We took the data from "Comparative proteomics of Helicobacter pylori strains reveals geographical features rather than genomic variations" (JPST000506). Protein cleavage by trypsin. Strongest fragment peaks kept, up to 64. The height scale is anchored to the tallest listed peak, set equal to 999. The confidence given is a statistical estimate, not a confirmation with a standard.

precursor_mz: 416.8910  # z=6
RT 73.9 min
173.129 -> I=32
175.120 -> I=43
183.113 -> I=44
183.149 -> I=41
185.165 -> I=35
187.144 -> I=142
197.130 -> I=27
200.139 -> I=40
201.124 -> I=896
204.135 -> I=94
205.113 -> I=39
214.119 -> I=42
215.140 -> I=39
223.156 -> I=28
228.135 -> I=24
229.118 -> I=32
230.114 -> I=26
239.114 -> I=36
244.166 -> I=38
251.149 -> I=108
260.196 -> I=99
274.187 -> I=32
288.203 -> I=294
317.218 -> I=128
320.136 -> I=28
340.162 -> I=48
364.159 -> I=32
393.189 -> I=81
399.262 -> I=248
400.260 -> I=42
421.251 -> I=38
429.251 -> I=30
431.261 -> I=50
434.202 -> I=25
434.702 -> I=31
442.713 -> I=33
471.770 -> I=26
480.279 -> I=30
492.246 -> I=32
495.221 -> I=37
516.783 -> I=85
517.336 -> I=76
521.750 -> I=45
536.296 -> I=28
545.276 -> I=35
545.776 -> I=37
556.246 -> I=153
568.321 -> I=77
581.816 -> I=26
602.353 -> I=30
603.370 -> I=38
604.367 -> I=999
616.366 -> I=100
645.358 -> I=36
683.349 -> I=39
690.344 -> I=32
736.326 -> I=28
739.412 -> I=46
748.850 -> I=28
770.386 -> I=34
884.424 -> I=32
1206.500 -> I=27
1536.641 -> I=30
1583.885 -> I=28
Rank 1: KVGGKEEITQVATISANSDHNIGK
Estimated probability: 0.90
Also possible: none close
Modified residues: none | Calculated mass: 2495.2980 Da | Precursor mass error: +1.7 ppm | Explained intensity: 11% | Cleavages seen: 9 of 23 | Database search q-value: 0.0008 | Protein: Chaperonin GroEL (groEL, P42383) | Position in protein: 136-159 | Neutral mass: 2495.302 Da | Stretches of unproven order: K1-T9, Q10-I14, S15-A16, G23-K24
Fragment annotation: y(3) = 317.218 | y(2) = 204.135 | y(5) = 568.321 | y(4) = 431.261 | y(10) 2+ = 521.750 | y(6) = 683.349 | y(7) = 770.386 | y(8) 2+ = 442.713 | y(8) = 884.424 | b(9) 2+ = 471.770 | y(8)-NH3 2+ = 434.202